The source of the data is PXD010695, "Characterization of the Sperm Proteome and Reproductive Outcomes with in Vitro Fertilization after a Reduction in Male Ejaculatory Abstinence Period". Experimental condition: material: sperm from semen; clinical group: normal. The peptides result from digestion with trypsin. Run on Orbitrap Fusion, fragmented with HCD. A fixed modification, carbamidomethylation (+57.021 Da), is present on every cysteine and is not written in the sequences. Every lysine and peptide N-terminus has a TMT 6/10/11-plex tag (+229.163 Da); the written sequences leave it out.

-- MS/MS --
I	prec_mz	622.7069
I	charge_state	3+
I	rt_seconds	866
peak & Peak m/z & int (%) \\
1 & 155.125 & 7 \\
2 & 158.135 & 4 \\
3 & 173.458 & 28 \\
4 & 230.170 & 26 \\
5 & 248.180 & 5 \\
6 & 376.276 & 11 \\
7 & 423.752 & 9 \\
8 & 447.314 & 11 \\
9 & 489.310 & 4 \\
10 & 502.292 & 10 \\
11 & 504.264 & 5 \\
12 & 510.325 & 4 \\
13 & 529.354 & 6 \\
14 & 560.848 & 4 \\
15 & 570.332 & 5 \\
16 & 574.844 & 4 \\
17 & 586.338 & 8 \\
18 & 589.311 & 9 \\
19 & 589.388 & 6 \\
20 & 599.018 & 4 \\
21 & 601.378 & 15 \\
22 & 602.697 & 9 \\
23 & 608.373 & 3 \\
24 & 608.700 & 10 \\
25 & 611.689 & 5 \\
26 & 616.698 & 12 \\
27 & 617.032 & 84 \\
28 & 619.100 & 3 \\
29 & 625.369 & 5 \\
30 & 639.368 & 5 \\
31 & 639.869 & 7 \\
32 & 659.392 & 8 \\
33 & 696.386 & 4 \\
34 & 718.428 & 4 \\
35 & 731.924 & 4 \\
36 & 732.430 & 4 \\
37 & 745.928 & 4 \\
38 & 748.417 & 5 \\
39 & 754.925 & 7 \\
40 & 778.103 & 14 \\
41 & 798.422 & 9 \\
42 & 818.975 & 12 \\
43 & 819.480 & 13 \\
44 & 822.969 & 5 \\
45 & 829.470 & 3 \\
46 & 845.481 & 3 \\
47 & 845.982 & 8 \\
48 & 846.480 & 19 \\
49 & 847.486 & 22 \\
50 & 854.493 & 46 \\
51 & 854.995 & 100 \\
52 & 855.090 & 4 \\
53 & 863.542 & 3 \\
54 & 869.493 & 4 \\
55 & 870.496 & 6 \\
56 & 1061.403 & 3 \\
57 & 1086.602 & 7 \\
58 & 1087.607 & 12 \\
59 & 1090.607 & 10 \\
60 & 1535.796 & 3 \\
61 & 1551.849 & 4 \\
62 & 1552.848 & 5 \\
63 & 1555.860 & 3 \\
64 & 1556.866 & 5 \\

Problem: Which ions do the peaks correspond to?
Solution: 376.276 [y1 +K] | 589.388 [y3 +NV] | 718.428 [y4 +E] | 502.292 [y6^2+ +RE] | 863.542 [b3 +FKE] | 510.325 [b4^2+ +R] | 574.844 [b5^2+ +E] | 639.368 [b6^2+ +E] | 696.386 [b7^2+ +N] | 745.928 [b8^2+ +V] | 829.470 [y5-18] | 616.698 [parent-18^3+] | 617.032 [parent-17^3+] | 230.170 [whole tag] | 639.869 [b6^2+ M+1]

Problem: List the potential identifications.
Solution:
  FKEREENVK: very strong

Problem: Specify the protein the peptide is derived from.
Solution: Cullin-associated NEDD8-dissociated protein 2 (CAND2, O75155), residues 385 to 393; the same sequence is also encoded elsewhere (other genes: 1).

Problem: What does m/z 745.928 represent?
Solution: Peak m/z 745.928 -> b8^2+: the first 8 residues (FKEREENV), charge 2+.

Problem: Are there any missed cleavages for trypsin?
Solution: 2: after K2 and R4.

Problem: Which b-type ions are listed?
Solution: b3, b4, b5, b6, b7 and b8.